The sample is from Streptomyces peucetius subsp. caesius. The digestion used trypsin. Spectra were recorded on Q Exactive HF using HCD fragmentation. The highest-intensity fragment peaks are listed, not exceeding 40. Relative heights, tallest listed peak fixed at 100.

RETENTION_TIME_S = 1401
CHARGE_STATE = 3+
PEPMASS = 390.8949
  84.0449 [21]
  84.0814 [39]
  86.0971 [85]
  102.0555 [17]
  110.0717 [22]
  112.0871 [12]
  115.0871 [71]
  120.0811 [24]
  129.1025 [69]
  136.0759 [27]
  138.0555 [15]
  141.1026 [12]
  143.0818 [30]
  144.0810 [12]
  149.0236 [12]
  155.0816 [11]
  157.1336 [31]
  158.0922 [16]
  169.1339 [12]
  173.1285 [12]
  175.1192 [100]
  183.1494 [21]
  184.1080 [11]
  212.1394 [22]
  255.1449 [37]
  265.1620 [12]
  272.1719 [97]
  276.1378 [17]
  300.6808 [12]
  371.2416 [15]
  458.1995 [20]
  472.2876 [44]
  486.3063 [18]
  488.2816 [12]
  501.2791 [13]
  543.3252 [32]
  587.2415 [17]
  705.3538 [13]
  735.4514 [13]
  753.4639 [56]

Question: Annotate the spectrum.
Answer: [(175.1192, "y1+"), (272.1719, "y2+"), (371.2416, "y3+"), (472.2876, "y4+"), (543.3252, "y5+"), (753.4639, "y7+"), (143.0818, "b2+"), (158.0922, "y1-NH3+"), (255.1449, "y2-NH3+"), (735.4514, "y7-H2O+"), (115.0871, "a2+"), (276.1378, "internal-M[Oxidation]K"), (84.0814, "immonium K-NH3"), (86.0971, "immonium L/I"), (112.0871, "immonium R-NH3")]

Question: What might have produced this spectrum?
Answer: AAM[Oxidation]KPIATVPR 0.99

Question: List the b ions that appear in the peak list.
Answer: b2.

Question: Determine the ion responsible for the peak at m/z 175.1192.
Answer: That peak, m/z 175.1192, is y1+: the last residue (R), charge 1+.